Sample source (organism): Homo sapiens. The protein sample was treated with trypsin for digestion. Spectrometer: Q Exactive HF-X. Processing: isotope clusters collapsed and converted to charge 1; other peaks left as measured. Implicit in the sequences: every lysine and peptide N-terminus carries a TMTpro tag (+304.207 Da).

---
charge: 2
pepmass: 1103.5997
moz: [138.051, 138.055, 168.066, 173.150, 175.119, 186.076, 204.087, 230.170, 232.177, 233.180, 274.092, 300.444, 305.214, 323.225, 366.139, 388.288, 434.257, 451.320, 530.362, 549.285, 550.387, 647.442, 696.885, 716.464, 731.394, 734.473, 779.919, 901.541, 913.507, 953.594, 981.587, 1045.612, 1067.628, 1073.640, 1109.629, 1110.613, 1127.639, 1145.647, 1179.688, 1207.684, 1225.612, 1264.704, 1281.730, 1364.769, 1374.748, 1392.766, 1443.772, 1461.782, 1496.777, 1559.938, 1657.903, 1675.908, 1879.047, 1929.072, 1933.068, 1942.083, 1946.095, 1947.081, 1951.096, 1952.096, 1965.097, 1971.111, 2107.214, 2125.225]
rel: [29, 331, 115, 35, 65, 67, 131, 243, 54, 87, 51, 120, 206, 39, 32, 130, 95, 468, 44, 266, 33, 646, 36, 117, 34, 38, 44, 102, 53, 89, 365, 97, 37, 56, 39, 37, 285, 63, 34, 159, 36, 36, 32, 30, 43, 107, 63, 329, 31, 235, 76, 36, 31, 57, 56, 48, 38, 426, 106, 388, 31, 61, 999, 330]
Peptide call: EDKPEGQS[Phospho]PVK 0.99
Molecular formula: C75[13C]21H160N17[15N]6O32P
Theoretical neutral mass: 2205.1864 Da
Precursor mass error: -0.7 ppm
Backbone bonds with an ion: 9 of 10
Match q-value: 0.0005
Taxon: Homo sapiens
Measured neutral mass: 2205.185 Da
Assigned peaks:
mz,ion
305.214,intact tag
434.257,b(1)+
451.320,y(1)+
530.362,KP internal
549.285,b(2)+
550.387,y(2)+
647.442,y(3)+
696.885,b(7)++
716.464,y(4)-H3PO4+
731.394,b(8)-H3PO4++
779.919,b(9)-H3PO4++
901.541,y(6)-H3PO4+
953.594,a(3)+
981.587,b(3)+
1127.639,y(8)-H3PO4+
1179.688,a(5)+
1207.684,b(5)+
1225.612,y(8)+
1264.704,b(6)+
1364.769,a(7)+
1374.748,b(7)-H2O+
1392.766,b(7)+
1461.782,b(8)-H3PO4+
1559.938,y(9)-H3PO4+